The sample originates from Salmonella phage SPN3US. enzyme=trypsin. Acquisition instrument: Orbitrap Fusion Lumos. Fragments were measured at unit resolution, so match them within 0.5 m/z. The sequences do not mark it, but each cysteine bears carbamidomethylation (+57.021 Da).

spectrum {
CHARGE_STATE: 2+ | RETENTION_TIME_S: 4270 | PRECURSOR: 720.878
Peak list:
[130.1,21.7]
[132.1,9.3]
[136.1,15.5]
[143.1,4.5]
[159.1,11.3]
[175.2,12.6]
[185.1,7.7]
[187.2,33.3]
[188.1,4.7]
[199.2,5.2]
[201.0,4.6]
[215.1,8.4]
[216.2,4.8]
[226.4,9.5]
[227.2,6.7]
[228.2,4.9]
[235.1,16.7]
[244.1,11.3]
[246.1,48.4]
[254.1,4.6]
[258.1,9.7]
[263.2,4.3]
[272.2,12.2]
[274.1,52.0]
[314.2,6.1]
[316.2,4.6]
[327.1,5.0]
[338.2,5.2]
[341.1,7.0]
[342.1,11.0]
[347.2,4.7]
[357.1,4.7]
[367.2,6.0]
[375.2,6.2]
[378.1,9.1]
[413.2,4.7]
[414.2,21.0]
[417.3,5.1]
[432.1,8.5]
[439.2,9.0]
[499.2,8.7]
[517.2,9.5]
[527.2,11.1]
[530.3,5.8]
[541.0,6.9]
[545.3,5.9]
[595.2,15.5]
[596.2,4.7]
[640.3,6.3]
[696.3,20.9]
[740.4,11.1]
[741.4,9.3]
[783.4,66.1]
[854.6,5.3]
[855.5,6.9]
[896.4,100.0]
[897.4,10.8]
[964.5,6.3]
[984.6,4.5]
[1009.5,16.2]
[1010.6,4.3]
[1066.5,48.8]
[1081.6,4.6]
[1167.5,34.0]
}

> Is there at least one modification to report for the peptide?
No, none.

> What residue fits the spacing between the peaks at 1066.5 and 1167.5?
Spacing 101.0 -> threonine (T), residue mass 101.0.

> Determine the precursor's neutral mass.
1439.741 Da, from (m/z − 1.00728) × 2.

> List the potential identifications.
SWTGILSTGVTYR
Est. probability: 99%

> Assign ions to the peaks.
136.1  immonium Y
159.1  immonium W
175.2  y1
246.1  a2
274.1  b2
338.2  y2
347.2  a3
357.1  b3-H2O
375.2  b3
414.2  b4-H2O
432.1  b4
439.2  y3
517.2  a5
527.2  b5-H2O
545.3  b5
595.2  y5
596.2  y5 isotope
640.3  b6-H2O
696.3  y6
783.4  y7
896.4  y8
897.4  y8 isotope
1009.5  y9
1010.6  y9 isotope
1066.5  y10
1167.5  y11

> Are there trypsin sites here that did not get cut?
No missed sites.

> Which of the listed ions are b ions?
b2, b3, b4 and b5.

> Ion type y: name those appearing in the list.
y1, y2, y3, y5, y6, y7, y8, y9, y10 and y11.